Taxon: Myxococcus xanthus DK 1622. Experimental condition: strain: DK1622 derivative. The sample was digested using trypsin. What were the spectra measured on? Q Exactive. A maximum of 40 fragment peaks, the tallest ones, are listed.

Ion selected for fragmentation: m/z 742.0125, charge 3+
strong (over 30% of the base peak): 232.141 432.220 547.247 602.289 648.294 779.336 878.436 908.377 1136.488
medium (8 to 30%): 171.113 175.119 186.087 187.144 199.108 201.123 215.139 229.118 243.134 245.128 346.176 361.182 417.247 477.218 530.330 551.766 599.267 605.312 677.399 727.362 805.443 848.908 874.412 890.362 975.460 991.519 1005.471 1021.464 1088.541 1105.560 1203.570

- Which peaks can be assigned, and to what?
  175.119 → y1 +R
232.141 → y2 +G
361.182 → y3 +E
432.220 → y4 +A
547.247 → y5 +D
648.294 → y6 +T
779.336 → y7 +M
908.377 → y8 +E
1021.464 → y9 +I
1136.488 → y10 +D
199.108 → b2 +TP
346.176 → b3 +F
477.218 → b4 +M
605.312 → b5 +K
874.412 → b8 +PGD
975.460 → b9 +T
1088.541 → b10 +I
1203.570 → b11 +D
602.289 → b11^2+
890.362 → y8-18
171.113 → a2
187.144 → TI-28 internal
201.123 → ID-28 internal
215.139 → TI internal
229.118 → ID internal
243.134 → IE internal
245.128 → PF internal
599.267 → PGDTID internal

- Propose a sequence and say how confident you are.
  TPFMKPGDTIDIEMTDAEGR - almost certain

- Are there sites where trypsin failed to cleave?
  None present.

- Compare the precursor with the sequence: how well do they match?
  Error in ppm: -1.4 (calculated m/z 742.0135).

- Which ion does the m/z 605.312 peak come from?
  That peak, m/z 605.312, is b5: the first 5 residues (TPFMK), charge 1+.

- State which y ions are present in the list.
  y1, y2, y3, y4, y5, y6, y7, y8, y9 and y10.